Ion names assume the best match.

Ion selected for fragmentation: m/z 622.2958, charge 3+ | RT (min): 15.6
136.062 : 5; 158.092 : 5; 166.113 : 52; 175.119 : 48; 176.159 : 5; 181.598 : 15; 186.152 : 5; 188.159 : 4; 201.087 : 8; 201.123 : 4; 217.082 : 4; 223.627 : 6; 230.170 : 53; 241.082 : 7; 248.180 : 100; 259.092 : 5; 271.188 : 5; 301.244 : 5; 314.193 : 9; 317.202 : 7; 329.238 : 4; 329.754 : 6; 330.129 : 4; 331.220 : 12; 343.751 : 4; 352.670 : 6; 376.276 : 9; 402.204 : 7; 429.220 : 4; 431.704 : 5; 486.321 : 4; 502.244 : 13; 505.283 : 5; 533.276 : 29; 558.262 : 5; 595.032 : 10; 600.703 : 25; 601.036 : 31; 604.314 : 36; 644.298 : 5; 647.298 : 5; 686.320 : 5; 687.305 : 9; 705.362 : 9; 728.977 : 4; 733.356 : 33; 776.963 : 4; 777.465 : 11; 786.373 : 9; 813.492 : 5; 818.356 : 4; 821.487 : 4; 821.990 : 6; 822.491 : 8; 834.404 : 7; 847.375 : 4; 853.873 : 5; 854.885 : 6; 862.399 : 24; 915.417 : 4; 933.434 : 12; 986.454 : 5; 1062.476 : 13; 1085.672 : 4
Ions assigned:
158.092 → y1-NH3
166.113 → y2++
175.119 → y1
201.087 → internal EA
217.082 → internal SE
223.627 → y3++
230.170 → intact tag
241.082 → internal EE-H2O
259.092 → internal EE
314.193 → y2-NH3
317.202 → b1
330.129 → internal EAE
331.220 → y2
352.670 → y5++
402.204 → y6++
429.220 → y3-NH3
502.244 → y8++
505.283 → a3
533.276 → b3
558.262 → y4-NH3
604.314 → b4
686.320 → y5-H2O
687.305 → y5-NH3
705.362 → a5
733.356 → b5
786.373 → y6-NH3
834.404 → a6
862.399 → b6
915.417 → b7-H2O
933.434 → b7
986.454 → y8-NH3
1062.476 → b8
Candidate: [+229.1629]-SSEAEEAEVEEDRR
Confidence: 99%
Mods: a TMT 6/10/11-plex tag on the N-terminus
Precursor mass error: +0.3 ppm
Matched intensity: 59%
Protein: Transcription elongation factor SPT5 (Supt5h, A0A8I5ZR84)
Position in protein: 18-31
Residues whose order the peaks leave open: S2-E3

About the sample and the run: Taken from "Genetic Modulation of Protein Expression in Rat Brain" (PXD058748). Source species: Rattus norvegicus. Conditions of this sample: material: whole brain. Protease for the digest: trypsin. Which instrument and fragmentation? Orbitrap Fusion and HCD.